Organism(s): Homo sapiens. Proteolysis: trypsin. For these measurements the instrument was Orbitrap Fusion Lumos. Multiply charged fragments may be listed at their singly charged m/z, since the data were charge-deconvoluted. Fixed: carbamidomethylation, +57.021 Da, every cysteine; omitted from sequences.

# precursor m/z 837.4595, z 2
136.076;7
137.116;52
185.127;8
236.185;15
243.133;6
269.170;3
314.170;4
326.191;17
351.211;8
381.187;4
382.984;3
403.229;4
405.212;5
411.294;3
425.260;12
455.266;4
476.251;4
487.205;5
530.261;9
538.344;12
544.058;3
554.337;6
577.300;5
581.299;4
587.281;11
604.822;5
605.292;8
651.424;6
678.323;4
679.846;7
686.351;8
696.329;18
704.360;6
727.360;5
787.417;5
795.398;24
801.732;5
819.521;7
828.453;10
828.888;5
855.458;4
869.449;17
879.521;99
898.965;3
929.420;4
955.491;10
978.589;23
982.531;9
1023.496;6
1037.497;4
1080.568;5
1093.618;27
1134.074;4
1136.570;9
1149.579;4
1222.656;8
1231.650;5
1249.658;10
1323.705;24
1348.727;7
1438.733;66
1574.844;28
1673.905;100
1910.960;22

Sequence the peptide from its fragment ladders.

For the precursor at m/z 837.4595 in charge state 2+, the neutral mass is 1672.904 Da.

y fragments, read from the C-terminus, starting with one water and one proton (19.018):
y2 269.170: +250.152 = tentatively H + L/I, order unknown
y3 326.191: +57.021 = G
y4 425.260: +99.069 = V
y5 538.344: +113.084 = L/I
y6 651.424: +113.080 = L/I
y8 879.521: +228.097 = tentatively D + L/I, or E + V, or M + P, or N + N, order unknown
y9 978.589: +99.068 = V
y10 1093.618: +115.029 = D
y11 1222.656: +129.038 = E
y12 1323.705: +101.049 = T
y13 1438.733: +115.028 = D
y14 1574.844: +136.111 = K(+8.01)
The gap from the last y ion to the whole peptide (MH+) is 99.07, which corresponds to V

For the b series, read from the N-terminus and start from a proton (1.007):
b(n) 236.185: +235.178 = unidentified residues
b(n) 351.211: +115.026 = D
b(n) 581.299: +230.088 = tentatively E + T, order unknown
b(n) 696.329: +115.030 = D
b(n) 795.398: +99.069 = V
b(n) 1023.496: +228.098 = tentatively D + L/I, or E + V, or M + P, or N + N, order unknown
b(n) 1136.570: +113.074 = L/I
b(n) 1249.658: +113.088 = L/I
b(n) 1348.727: +99.069 = V
Last b -> MH+ - H2O (whole peptide): 307.17 = unidentified residues

Together the steps give VK(+8.01)DTEDV(228.098 Da)LLVG(250.152 Da), with each open stretch written as its mass. Leu and Ile weigh the same, so both are written L.

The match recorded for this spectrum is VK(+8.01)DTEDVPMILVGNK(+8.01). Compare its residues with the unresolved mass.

228.098: PM, 228.093 by calculation
250.152: NK(+8.01), 250.152 by calculation
Peptide mass: 1672.904 Da (calculated).

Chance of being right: 99%
Peak annotations:
- 269.17: y2+
- 326.19: y3+
- 425.26: y4+
- 538.34: y5+
- 651.42: y6+
- 879.52: y8+
- 978.59: y9+
- 1093.62: y10+
- 1222.66: y11+
- 1323.71: y12+
- 1438.73: y13+
- 1574.84: y14+
- 236.19: b2+
- 351.21: b3+
- 581.30: b5+
- 696.33: b6+
- 795.40: b7+
- 1023.50: b9+
- 1136.57: b10+
- 1249.66: b11+
- 1348.73: b12+
- 137.12: y1-H2O+
- 678.32: b6-H2O+
- 1231.65: b11-H2O+
- 828.45: precursor-H2O++
- 1673.91: precursor+
- 455.27: PMIL internal
- 554.34: PMILV internal